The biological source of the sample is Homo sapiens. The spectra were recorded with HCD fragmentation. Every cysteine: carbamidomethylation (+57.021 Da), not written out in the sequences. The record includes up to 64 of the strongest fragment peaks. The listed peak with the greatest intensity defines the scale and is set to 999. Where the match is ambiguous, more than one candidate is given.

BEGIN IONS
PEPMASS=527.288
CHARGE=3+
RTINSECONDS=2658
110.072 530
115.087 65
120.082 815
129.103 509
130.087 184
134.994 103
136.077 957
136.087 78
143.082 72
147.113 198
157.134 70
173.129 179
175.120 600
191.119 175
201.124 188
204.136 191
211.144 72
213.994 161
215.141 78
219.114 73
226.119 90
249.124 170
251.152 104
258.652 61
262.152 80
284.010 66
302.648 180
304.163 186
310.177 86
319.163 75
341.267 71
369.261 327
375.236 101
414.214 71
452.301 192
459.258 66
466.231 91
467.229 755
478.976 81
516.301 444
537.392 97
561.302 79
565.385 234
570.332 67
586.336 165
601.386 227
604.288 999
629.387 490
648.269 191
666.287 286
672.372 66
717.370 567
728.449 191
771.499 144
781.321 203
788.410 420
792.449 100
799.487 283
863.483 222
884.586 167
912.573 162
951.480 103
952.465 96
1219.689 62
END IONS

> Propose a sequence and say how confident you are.
RLVM(ox)LYALHYER, confident, 99%

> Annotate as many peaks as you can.
m/z 175.120: y1
m/z 304.163: y2
m/z 467.229: y3
m/z 604.288: y4
m/z 302.648: y4++
m/z 717.370: y5
m/z 788.410: y6
m/z 951.480: y7
m/z 369.261: b3
m/z 516.301: b4
m/z 258.652: b4++
m/z 629.387: b5
m/z 792.449: b6
m/z 863.483: b7
m/z 452.301: b4-CH4SO
m/z 565.385: b5-CH4SO
m/z 728.449: b6-CH4SO
m/z 799.487: b7-CH4SO
m/z 912.573: b8-CH4SO
m/z 341.267: a3
m/z 601.386: a5
m/z 251.152: int(LH)
m/z 414.214: int(LHY)
m/z 110.072: H immonium
m/z 136.077: Y immonium